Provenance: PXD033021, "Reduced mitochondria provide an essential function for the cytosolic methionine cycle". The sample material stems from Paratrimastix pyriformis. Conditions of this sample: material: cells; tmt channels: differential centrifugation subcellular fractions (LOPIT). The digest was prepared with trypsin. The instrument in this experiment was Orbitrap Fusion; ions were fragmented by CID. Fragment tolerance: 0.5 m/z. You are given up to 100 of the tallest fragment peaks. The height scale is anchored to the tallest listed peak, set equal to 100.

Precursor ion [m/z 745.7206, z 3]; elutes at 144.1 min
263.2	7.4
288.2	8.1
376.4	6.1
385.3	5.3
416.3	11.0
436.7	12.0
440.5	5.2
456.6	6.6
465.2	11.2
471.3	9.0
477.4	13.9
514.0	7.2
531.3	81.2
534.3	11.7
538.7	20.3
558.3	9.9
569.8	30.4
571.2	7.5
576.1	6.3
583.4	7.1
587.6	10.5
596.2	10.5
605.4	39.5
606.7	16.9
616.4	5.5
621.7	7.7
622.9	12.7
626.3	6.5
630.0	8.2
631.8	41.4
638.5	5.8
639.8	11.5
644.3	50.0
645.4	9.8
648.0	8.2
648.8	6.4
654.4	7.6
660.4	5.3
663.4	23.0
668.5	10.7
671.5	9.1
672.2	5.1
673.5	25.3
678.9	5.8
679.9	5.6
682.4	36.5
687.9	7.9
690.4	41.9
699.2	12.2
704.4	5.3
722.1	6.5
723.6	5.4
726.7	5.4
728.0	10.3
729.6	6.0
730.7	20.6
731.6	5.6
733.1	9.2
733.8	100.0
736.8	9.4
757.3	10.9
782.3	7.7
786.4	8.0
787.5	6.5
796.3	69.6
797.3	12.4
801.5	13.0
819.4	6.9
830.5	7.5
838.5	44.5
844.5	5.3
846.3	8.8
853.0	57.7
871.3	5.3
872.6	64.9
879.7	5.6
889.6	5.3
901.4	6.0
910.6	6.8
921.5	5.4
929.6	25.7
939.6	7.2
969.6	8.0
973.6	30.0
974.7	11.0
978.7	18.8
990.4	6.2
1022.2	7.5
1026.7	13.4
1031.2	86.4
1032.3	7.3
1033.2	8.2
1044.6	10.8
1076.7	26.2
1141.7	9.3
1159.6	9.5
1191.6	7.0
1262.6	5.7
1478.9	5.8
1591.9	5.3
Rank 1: [+229.1629]-QLSQN[+0.9840]AGFDATDILDQLR
Confidence in the match: leaning, 70%
Alternative assignments: [+229.1629]-QLSQ[+0.9840]NAGFDATDILDQLR (doubtful, 20%); [+229.1629]-Q[+0.9840]LSQNAGFDATDILDQLR (doubtful, 10%)
These differ only in where the modification sits.
Source protein: T-complex protein 1 subunit eta (PAPYR_10108, A0ABQ8U6R9) | Location: 426-443 | Protein's organism: Paratrimastix pyriformis | Neutral mass: 2234.140 Da
Identified fragments (first sequence): {"288.2": "y2", "416.3": "y3", "471.3": "b2", "531.3": "y4", "558.3": "b3", "587.6": "b9-H2O^2", "596.2": "b9^2", "622.9": "b10-H2O^2", "631.8": "b10^2", "644.3": "y5", "645.4": "y5 isotope", "668.5": "b4-H2O", "673.5": "b11-H2O^2 or y12-H2O^2", "682.4": "y12^2 or b11^2", "796.3": "b13^2", "801.5": "b5", "853.0": "b14^2", "872.6": "y7 or b6", "910.6": "b15^2", "929.6": "b7", "939.6": "y17^2", "973.6": "y8", "1022.2": "b17-H2O^2", "1031.2": "b17^2", "1044.6": "y9", "1076.7": "b8", "1141.7": "y10-H2O", "1159.6": "y10", "1191.6": "b9", "1262.6": "b10", "1478.9": "b12", "1591.9": "b13"}